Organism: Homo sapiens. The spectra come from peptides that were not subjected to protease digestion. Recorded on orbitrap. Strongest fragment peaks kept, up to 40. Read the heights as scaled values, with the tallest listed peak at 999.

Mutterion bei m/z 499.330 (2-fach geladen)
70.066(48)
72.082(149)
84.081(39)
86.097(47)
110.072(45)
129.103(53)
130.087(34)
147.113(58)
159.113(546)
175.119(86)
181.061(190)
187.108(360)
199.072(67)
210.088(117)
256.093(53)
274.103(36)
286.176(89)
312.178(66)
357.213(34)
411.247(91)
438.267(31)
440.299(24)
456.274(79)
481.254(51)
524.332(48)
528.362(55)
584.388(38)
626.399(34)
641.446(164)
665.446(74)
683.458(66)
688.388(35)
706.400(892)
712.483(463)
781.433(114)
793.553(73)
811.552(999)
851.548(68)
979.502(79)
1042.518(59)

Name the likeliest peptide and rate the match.
SVVAIRPKK (firm, 99%)

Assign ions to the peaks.
147.113 y1
528.362 y4
641.446 y5
712.483 y6
811.552 y7
187.108 b2
286.176 b3
357.213 b4
626.399 b6
851.548 b8
129.103 y1-18
130.087 y1-17
159.113 a2
440.299 int(VAIR)
70.066 immonium P
72.082 immonium V
84.081 immonium K-17
86.097 immonium L/I